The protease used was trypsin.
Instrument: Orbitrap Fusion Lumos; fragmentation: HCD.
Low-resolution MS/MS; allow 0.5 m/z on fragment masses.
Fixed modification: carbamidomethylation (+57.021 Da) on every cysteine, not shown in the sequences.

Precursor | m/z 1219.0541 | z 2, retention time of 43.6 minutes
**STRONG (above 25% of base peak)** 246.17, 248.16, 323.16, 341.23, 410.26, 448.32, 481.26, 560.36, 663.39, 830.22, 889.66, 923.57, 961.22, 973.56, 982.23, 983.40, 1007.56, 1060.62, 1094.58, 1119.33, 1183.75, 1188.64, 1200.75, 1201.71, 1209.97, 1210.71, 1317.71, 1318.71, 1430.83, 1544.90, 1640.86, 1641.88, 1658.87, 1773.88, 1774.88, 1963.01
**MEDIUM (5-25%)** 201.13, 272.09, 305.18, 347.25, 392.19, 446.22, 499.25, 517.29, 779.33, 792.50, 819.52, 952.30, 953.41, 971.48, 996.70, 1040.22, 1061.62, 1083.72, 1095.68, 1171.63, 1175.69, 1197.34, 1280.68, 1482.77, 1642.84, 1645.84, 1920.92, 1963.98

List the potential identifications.
EAASSAFDNNIEQHMESQTVTK
Est. probability: 99%

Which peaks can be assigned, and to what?
201.13 b2, 248.16 y2, 272.09 b3, 341.23 b4-H2O, 347.25 y3, 446.22 b5, 448.32 y4, 499.25 b6-H2O, 517.29 b6, 663.39 y6, 779.33 b8, 792.50 y7, 830.22 y14++, 923.57 y8, 961.22 y16++, 996.70 y17++, 1007.56 b10, 1040.22 y18++, 1060.62 y9, 1061.62 y9 isotope, 1083.72 y19++, 1119.33 y20++, 1171.63 y10-NH3, 1188.64 y10, 1209.97 prec-H2O++, 1317.71 y11, 1318.71 y11 isotope, 1430.83 y12, 1544.90 y13, 1645.84 b15, 1658.87 y14, 1773.88 y15, 1920.92 y16

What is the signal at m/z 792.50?
The identity of the m/z 792.50 peak is y7: the last 7 residues (ESQTVTK), charge 1+.

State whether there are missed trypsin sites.
None present.